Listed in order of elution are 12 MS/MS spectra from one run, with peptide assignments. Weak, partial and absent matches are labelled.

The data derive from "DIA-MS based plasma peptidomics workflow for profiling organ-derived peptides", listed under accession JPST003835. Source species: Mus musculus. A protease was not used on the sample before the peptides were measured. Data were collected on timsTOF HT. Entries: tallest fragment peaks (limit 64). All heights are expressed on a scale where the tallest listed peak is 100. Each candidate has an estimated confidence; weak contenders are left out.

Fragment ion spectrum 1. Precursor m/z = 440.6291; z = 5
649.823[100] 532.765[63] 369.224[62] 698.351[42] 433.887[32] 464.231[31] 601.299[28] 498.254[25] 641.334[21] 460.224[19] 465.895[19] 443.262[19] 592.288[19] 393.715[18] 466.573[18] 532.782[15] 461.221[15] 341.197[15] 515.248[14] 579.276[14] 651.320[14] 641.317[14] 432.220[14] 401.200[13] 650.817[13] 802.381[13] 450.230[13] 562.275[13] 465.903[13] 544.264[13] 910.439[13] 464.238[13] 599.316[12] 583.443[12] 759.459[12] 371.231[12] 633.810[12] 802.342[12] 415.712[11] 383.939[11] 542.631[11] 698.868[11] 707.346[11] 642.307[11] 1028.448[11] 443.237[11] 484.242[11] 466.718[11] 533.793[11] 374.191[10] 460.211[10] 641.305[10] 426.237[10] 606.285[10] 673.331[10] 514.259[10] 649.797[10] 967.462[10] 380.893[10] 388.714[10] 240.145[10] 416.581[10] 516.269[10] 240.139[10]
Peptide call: KEGKYTPPPHHSGREEPRP
Assignment confidence: fairly confident
Identified fragments: 369.22 [y3] | 464.24 [y8^2+] | 532.77 [y9^2+] | 601.30 [y10^2+] | 401.20 [y10^3+] | 649.82 [y11^2+] | 698.35 [y12^2+] | 465.90 [y12^3+] | 498.25 [y13^3+] | 443.26 [b4] | 910.44 [y8-NH3] | 592.29 [y10-H2O^2+] | 641.31 [y11-NH3^2+] | 240.14 [b2-H2O] | 426.24 [b4-NH3] | 393.72 [b7-H2O^2+]

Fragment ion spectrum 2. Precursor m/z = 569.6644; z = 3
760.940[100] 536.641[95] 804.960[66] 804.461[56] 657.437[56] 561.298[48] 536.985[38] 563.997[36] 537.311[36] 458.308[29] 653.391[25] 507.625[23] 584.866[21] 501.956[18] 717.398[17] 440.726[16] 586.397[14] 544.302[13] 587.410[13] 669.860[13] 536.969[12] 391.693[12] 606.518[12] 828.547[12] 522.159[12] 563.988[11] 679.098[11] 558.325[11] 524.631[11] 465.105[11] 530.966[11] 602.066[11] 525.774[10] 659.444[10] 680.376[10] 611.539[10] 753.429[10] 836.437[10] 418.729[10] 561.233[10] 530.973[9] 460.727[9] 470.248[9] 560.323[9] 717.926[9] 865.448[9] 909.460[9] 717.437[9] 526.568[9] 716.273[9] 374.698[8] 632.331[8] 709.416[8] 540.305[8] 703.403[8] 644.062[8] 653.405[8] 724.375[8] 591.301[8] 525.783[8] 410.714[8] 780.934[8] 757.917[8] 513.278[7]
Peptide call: VSSQHRGQGIAKALVR
Assignment confidence: confident
Identified fragments: 458.31 [y4] | 586.40 [y5] | 657.44 [y6] | 584.87 [y11^2+] | 653.39 [y12^2+] | 717.44 [y13^2+] | 760.94 [y14^2+] | 804.46 [y15^2+] | 536.64 [y15^3+] | 440.73 [b8^2+] | 525.77 [b10^2+] | 561.30 [b11^2+] | 717.40 [b14^2+] | 460.73 [b9-NH3^2+] | 757.92 [b15-H2O^2+] | 563.99 [parent-NH3^3+] | 804.96 [y15^2+ 13C]

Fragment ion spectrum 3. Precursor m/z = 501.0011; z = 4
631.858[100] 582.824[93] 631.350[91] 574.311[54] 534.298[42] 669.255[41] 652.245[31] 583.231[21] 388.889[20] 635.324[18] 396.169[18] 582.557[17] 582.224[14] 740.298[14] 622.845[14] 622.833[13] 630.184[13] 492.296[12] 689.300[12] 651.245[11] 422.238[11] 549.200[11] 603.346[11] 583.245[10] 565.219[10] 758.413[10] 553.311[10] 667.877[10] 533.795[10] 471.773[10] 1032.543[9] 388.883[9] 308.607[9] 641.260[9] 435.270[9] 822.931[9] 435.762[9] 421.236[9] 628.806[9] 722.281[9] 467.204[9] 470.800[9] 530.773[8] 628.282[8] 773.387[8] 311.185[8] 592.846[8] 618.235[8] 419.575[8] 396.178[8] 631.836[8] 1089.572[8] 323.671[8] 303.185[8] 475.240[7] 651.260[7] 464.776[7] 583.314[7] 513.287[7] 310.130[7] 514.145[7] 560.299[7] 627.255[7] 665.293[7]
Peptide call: HGNSADSAPPPGRHGQLFR
Assignment confidence: fairly confident
Identified fragments: 435.27 [y3] | 534.30 [y9^2+] | 582.82 [y10^2+] | 388.88 [y10^3+] | 631.35 [y11^2+] | 421.24 [y11^3+] | 396.17 [b4] | 467.20 [b5] | 582.22 [b6] | 669.26 [b7] | 740.30 [b8] | 574.31 [y10-NH3^2+] | 622.83 [y11-NH3^2+] | 651.25 [b7-H2O] | 652.25 [b7-NH3] | 722.28 [b8-H2O] | 641.26 [a7] | 311.19 [int(PGR)]

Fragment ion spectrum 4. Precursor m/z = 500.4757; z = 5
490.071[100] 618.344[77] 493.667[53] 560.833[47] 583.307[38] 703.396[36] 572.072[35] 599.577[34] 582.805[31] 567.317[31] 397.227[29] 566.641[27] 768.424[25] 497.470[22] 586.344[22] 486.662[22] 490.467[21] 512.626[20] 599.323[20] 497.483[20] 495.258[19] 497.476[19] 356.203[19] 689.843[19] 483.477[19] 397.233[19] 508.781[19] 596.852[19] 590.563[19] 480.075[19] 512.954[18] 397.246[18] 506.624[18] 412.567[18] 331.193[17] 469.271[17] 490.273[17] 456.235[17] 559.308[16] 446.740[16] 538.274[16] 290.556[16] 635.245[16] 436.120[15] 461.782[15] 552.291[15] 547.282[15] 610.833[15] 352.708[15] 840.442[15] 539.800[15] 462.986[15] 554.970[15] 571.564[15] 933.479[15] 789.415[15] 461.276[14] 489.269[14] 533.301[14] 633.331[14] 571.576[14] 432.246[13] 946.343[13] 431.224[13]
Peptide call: SQKKKNSYEAVDQAKYSRLVR
Assignment confidence: fairly confident
Identified fragments: 397.23 [y6^2+] | 560.83 [y9^2+] | 618.34 [y10^2+] | 412.57 [y10^3+] | 703.40 [y12^2+] | 469.27 [y12^3+] | 566.64 [y14^3+] | 547.28 [b9^2+] | 582.81 [b10^2+] | 689.84 [b12^2+] | 789.42 [b14^2+] | 840.44 [y14-H2O^2+] | 538.27 [b9-H2O^2+] | 583.31 [b10^2+ 13C]

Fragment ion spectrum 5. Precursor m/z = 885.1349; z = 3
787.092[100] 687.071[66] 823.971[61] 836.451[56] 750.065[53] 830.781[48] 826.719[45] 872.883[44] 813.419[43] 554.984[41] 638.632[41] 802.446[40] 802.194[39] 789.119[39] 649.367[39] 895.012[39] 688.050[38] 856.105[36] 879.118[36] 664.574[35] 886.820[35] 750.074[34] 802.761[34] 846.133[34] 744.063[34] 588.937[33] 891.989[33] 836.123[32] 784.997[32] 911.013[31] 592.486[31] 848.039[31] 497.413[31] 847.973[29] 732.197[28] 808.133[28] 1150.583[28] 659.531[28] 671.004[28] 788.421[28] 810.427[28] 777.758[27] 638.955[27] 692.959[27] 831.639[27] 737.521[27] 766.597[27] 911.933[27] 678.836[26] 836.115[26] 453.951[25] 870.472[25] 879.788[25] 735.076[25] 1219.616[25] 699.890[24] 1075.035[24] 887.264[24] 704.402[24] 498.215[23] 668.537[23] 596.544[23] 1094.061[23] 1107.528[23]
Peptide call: NIKNVAKTANKDHLVNAYNHLFE
Assignment confidence: tentative
Identified fragments: 1219.62 [y10] | 678.84 [y11^2+] | 649.37 [b12^2+] | 823.97 [b15^2+] | 879.12 [parent-H2O^3+]

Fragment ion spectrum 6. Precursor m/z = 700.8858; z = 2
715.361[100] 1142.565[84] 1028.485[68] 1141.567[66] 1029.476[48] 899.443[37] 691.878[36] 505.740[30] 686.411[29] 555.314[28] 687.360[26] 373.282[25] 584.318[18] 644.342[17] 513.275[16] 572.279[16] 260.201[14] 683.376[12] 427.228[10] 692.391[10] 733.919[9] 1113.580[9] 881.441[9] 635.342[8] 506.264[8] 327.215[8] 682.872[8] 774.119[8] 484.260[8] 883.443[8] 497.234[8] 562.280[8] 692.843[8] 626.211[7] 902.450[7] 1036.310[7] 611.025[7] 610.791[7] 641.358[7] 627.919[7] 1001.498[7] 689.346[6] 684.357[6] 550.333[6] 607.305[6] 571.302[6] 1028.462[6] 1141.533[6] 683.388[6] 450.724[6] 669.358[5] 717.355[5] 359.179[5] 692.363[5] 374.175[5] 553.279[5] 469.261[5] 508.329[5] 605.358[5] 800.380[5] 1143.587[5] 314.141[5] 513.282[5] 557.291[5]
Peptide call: GLRGEAMPSELKL
Assignment confidence: confident
Identified fragments: 260.20 [y2] | 373.28 [y3] | 686.41 [y6] | 327.22 [b3] | 513.28 [b5] | 584.32 [b6] | 715.36 [b7] | 899.44 [b9] | 1028.49 [b10] | 1141.57 [b11] | 635.34 [b12^2+] | 881.44 [b9-H2O] | 505.74 [b10-H2O^2+] | 562.28 [b11-H2O^2+] | 687.36 [a7] | 1113.58 [a11] | 691.88 [parent-H2O^2+] | 692.36 [parent-NH3^2+] | 555.31 [int(PSELK)] | 1142.57 [b11 13C]

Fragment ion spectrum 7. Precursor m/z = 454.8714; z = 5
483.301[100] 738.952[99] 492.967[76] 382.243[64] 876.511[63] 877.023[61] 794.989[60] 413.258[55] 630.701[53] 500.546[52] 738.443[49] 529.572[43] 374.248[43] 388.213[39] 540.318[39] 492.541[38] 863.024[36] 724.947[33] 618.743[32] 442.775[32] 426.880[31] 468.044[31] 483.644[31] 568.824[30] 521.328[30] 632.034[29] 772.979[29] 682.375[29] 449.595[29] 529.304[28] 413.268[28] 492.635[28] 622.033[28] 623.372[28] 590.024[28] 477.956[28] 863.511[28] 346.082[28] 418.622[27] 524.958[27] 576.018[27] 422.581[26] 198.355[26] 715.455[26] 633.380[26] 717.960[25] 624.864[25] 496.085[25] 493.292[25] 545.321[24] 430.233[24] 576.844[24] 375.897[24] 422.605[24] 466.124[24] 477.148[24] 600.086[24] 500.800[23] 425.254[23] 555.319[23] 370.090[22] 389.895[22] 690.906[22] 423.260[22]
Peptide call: [+42.0106]-AEARKRRELLPLIYHHLL
Assignment confidence: fairly confident
Identified fragments: 382.24 [y3] | 682.38 [y5] | 576.84 [b9^2+] | 633.38 [b10^2+] | 422.58 [b10^3+] | 738.44 [b12^2+] | 492.64 [b12^3+] | 794.99 [b13^2+] | 876.51 [b14^2+] | 624.86 [b10-NH3^2+]

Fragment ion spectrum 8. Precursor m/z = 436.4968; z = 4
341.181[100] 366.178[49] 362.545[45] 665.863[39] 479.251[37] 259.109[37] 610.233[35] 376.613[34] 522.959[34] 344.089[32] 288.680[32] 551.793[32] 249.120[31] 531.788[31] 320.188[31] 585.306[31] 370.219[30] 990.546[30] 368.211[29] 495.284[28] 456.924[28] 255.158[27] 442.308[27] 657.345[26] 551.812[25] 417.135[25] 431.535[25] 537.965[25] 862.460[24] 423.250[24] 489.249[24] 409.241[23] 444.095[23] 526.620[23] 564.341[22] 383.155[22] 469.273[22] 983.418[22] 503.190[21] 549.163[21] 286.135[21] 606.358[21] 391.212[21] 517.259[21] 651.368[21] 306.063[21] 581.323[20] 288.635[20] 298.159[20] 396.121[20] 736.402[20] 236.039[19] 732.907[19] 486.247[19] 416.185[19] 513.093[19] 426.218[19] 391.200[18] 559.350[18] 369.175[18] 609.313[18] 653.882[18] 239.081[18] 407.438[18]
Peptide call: IEGLDIHFIHVKPPQ
Assignment confidence: fairly confident
Identified fragments: 341.18 [y3] | 469.27 [y4] | 551.81 [y9^2+] | 368.21 [y9^3+] | 665.86 [y11^2+] | 657.35 [y11-NH3^2+]

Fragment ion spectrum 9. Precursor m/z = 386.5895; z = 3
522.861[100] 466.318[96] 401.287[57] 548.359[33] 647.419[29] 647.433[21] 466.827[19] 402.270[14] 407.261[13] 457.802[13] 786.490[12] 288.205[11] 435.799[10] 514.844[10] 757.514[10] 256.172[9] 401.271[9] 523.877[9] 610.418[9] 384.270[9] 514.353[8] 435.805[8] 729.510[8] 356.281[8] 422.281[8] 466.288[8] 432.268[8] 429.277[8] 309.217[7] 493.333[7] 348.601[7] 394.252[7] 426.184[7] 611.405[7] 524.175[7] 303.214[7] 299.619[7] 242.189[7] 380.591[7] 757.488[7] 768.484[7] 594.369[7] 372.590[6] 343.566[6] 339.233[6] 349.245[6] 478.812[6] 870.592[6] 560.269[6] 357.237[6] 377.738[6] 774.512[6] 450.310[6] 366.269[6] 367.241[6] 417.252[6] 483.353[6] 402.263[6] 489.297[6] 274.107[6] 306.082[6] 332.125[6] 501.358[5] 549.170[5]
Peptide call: [+42.0106]-ALKRVFLLR
Assignment confidence: confident
Identified fragments: 288.21 [y2] | 401.29 [y3] | 548.36 [y4] | 647.42 [y5] | 402.26 [y6^2+] | 466.32 [y7^2+] | 522.86 [y8^2+] | 256.17 [b4^2+] | 786.49 [y6-NH3] | 457.80 [y7-NH3^2+] | 493.33 [b4-H2O] | 380.59 [parent-H2O^3+] | 242.19 [int(LK)]

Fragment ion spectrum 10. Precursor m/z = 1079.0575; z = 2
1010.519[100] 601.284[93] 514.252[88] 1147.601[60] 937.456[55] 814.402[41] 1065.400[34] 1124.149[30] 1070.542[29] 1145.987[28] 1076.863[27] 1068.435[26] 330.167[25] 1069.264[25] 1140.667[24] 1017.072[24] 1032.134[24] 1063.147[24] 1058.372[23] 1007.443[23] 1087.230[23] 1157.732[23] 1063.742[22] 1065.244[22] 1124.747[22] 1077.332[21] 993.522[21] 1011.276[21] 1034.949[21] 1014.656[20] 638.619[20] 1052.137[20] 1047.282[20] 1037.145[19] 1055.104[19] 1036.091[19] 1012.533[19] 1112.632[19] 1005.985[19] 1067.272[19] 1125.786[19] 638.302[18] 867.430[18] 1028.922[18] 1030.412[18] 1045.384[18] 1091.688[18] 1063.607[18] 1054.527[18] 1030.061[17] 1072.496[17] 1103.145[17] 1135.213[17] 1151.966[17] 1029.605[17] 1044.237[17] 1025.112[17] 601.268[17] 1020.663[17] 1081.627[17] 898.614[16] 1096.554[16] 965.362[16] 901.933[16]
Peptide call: HVMVNGPTTPIPVNVSPSPVD
Assignment confidence: fairly confident
Identified fragments: 330.17 [y3] | 514.25 [y5] | 601.28 [y6] | 814.40 [y8] | 1010.52 [y10] | 638.30 [b6] | 937.46 [b9] | 1147.60 [b11] | 1012.53 [b20^2+] | 1070.54 [parent-NH3^2+]

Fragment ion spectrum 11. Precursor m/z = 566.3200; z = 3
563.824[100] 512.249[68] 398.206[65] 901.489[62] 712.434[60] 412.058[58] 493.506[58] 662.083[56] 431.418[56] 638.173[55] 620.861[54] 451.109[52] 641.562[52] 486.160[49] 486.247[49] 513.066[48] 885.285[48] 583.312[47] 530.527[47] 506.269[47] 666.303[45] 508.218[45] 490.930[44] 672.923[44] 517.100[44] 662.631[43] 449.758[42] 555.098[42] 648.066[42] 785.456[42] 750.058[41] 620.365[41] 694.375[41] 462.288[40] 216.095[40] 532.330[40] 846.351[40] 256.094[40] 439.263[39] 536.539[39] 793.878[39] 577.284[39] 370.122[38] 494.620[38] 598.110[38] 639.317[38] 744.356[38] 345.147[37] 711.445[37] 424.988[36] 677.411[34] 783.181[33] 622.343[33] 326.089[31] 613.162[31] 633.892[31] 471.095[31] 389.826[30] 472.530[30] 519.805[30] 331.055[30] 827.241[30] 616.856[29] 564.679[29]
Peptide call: [+42.0106]-SSGALLPKPQM[+15.9949]RGLLA
Assignment confidence: fairly confident
Identified fragments: 901.49 [y8] | 563.82 [y10^2+] | 620.37 [y11^2+] | 712.43 [y13^2+] | 345.15 [b4] | 256.09 [b3-H2O] | 620.86 [y11^2+ 13C]

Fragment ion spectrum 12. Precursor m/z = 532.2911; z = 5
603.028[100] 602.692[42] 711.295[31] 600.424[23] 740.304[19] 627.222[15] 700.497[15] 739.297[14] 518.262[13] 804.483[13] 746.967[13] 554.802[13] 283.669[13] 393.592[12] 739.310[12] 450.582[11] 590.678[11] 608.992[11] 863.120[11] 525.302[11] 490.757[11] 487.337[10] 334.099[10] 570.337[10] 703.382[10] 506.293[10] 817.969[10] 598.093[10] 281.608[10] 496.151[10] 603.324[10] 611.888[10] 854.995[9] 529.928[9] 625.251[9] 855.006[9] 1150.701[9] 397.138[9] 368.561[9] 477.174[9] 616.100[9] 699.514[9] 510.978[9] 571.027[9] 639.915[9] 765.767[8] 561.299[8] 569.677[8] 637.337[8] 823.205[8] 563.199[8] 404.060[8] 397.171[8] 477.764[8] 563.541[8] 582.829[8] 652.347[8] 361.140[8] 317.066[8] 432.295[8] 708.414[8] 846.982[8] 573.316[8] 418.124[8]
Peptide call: HGDNSDIIPTDTIKNTVHVLAKLR
Assignment confidence: fairly confident
Identified fragments: 487.34 [y4] | 600.42 [y5] | 1150.70 [y10] | 639.92 [y11^2+] | 746.97 [y13^2+] | 804.48 [y14^2+] | 855.01 [y15^2+] | 570.34 [y15^3+] | 602.69 [y16^3+] | 739.30 [b7]